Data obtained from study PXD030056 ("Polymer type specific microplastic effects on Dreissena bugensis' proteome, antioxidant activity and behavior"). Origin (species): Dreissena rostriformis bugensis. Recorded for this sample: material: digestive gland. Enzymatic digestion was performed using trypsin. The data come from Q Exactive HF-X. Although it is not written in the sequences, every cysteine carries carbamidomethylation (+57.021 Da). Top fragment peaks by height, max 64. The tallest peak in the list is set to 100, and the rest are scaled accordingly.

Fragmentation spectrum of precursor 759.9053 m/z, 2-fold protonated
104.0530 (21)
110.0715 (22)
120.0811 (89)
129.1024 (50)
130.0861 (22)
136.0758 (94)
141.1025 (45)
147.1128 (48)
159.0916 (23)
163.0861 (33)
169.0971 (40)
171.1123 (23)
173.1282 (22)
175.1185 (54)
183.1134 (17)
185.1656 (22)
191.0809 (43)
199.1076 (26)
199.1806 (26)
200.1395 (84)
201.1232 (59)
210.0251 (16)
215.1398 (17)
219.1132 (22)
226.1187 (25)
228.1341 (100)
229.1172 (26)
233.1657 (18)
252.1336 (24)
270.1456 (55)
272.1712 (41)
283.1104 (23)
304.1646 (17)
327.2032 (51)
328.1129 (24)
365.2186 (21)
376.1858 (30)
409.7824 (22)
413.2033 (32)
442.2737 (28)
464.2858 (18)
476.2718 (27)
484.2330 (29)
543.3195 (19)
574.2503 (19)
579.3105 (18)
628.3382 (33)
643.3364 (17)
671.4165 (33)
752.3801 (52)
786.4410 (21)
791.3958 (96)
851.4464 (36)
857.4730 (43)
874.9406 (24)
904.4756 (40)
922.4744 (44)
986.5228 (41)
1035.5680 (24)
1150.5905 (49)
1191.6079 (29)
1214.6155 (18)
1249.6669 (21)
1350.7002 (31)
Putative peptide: APTVDLAVFEDTIK
Match probability: 99%
Formula: C69H111N15O23
Explained intensity: 36%
Backbone bonds with an ion: 9 of 13
Neutral mass: 1517.796 Da
Peak identities:
ion	m/z
immonium F	120.08
y1-H2O	129.10
y1-NH3	130.09
a2	141.10
y1	147.11
b2	169.10
b3-H2O	252.13
b3	270.15
int VFE	376.19
int PTVD	413.20
y4	476.27
b5	484.23
b6-H2O	579.31
y6	752.38
y7	851.45
y8-H2O	904.48
y8	922.47
y9	1035.57
y10	1150.59
y11	1249.67
y12	1350.70